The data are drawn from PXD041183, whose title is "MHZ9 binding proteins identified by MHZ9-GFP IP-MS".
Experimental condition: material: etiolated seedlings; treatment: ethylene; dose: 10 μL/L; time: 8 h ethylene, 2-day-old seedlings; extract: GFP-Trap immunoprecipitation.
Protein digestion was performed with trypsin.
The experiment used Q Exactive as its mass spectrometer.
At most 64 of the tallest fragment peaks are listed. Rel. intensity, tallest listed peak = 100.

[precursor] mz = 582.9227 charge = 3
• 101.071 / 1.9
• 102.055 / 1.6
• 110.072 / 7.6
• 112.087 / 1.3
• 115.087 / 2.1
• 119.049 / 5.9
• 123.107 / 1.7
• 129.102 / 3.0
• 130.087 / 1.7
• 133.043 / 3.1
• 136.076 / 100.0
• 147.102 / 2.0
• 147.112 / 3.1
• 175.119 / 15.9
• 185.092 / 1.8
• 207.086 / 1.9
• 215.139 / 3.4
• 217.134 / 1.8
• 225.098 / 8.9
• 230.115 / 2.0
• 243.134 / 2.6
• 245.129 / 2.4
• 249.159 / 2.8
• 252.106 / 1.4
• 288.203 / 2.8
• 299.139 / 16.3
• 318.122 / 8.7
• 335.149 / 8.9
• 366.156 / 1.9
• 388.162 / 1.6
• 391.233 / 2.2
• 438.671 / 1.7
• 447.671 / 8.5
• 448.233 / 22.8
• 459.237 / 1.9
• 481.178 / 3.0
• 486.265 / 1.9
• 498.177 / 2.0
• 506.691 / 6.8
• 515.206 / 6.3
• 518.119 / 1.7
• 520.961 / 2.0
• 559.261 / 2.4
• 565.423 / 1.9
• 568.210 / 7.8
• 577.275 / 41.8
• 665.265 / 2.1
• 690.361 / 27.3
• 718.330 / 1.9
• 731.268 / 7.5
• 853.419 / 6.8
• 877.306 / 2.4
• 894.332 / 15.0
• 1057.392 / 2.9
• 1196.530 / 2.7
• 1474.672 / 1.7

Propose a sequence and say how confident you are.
{"YYSHNNDYLEIC[Carbamidomethyl]R": "high, 99%"}

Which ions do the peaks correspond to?
immonium E at 102.055, immonium H at 110.072, immonium R-NH3 at 112.087, immonium C(cam) at 133.043, immonium Y at 136.076, y1 at 175.119, internal SH-H2O at 207.086, internal LE-CO at 215.139, internal SH at 225.098, internal LE at 243.134, a2 at 299.139, y2-NH3 at 318.122, y2 at 335.149, internal YSH at 388.162, b7-H2O++ at 438.671, b7++ at 447.671, y3 at 448.233, internal HNND at 481.178, y4-H2O at 559.261, y4 at 577.275, b5 at 665.265, y5 at 690.361, y6 at 853.419, b7-NH3 at 877.306, b7 at 894.332, b8 at 1057.392, y9 at 1196.530

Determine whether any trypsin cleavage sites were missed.
No, none.

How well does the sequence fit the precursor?
Theoretical m/z = 582.9229, thus error = -0.3 ppm.

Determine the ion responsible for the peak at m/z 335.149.
The peak at m/z 335.149 is assigned to y2, which represents the last 2 residues (CR), charge 1+.

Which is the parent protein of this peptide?
Os03g0851300 protein (Os03g0851300, A0A0P0W5I1), residues 224 to 236 (other genes whose proteins hold it: 2).